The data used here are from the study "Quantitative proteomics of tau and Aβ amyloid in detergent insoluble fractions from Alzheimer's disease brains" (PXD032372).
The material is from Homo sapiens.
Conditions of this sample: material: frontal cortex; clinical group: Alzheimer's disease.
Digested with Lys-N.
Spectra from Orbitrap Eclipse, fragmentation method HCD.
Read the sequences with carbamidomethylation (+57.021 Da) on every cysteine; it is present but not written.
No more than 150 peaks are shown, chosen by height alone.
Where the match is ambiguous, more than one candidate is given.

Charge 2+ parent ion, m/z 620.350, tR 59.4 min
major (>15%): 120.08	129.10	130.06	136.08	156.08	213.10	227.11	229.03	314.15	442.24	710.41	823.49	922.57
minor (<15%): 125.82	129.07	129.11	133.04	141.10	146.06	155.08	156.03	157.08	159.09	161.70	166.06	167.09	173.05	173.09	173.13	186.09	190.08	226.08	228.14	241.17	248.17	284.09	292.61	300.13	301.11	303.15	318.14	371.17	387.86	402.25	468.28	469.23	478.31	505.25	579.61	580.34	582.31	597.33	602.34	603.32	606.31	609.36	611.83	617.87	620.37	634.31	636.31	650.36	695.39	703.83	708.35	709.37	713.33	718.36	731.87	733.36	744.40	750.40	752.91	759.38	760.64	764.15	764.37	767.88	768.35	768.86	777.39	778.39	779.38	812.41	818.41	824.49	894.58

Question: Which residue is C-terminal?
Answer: Glycine, written G.

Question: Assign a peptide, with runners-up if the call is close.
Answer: KPIEEIIVQNG (very high)

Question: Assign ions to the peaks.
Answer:
mz,ion
173.05,y2-NH3
190.08,y2
300.13,y3-H2O
301.11,y3-NH3
318.14,y3
468.28,b4
597.33,b5
611.83,p-NH3++
710.41,b6
823.49,b7
824.49,b7 isotope
922.57,b8

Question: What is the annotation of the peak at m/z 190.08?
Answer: m/z 190.08 is assigned as y2, that is, the last 2 residues (NG), charge 1+.

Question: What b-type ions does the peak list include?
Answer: b4, b5, b6, b7 and b8.